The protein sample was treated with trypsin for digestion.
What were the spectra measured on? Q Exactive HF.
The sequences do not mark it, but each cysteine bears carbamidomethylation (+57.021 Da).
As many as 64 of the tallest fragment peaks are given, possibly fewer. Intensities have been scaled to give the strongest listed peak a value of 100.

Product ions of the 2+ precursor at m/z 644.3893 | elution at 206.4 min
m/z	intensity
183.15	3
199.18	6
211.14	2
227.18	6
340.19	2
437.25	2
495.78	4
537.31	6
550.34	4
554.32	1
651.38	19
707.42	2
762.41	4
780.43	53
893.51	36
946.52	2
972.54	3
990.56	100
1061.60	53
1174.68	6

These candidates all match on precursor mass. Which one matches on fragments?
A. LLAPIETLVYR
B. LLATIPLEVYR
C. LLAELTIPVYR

A. The counts of b and y ions that match are 10 for A, 7 for B and 6 for C.

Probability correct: 99%
Explained peaks:
990.56	y8
1061.60	y9
780.43	y6
893.51	y7
651.38	y5
227.18	b2
1174.68	y10
199.18	a2
762.41	y6-H2O
550.34	y4
495.78	y8++
183.15	internal PI-CO
972.54	y8-H2O
437.25	y3
211.14	internal PI
340.19	internal PIE
554.32	internal PIETL